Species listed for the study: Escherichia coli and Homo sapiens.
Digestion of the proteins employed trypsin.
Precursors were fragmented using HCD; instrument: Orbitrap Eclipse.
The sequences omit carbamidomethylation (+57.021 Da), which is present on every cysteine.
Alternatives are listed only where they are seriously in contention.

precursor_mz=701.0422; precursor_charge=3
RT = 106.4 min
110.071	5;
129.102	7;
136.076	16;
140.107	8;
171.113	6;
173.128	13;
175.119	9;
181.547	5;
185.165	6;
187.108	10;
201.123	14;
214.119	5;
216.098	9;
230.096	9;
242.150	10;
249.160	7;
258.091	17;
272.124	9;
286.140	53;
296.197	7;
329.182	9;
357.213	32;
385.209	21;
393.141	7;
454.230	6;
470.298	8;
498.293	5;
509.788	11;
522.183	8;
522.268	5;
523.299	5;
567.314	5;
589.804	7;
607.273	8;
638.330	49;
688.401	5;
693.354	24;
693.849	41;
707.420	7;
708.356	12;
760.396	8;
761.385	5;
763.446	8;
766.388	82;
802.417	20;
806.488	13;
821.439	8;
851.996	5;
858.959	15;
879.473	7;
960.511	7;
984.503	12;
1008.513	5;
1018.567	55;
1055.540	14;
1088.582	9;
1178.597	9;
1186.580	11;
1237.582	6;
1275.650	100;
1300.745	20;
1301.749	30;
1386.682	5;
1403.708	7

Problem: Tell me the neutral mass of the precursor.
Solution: 2100.105 Da, i.e. (m/z − 1.00728) × 3.

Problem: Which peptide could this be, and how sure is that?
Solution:
* LGDVISIQPCPDVK[Propionyl]YGKR: probable, 85%
* LGDVISIQPCPDVKYGK[Propionyl]R: unlikely, 5%

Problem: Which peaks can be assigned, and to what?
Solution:
136.076: imm(Y)
171.113: b2+
173.128: internal IS-CO
175.119: y1+
201.123: internal IS
230.096: internal PC-CO
242.150: internal IQ
258.091: internal PC
272.124: internal GDV
286.140: b3+
329.182: internal SIQ
357.213: a4+
385.209: b4+
470.298: a5+
498.293: b5+
509.788: y8++
523.299: y4+
567.314: b6-H2O+
589.804: y9++
638.330: y10++
693.354: y11-H2O++
693.849: y11-NH3++
707.420: y5+
802.417: y13++
806.488: y6+
858.959: y14++
1018.567: y8+
1178.597: y9+
1275.650: y10+
1386.682: y11-NH3+
1403.708: y11+

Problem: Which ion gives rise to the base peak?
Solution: For m/z 1275.650, the assignment is y10+: the last 10 residues (PCPDVKYGKR), charge 1+.

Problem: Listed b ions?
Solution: b2, b3, b4 and b5.

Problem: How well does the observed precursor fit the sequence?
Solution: With a calculated m/z of 701.0419, the error comes to +0.5 ppm.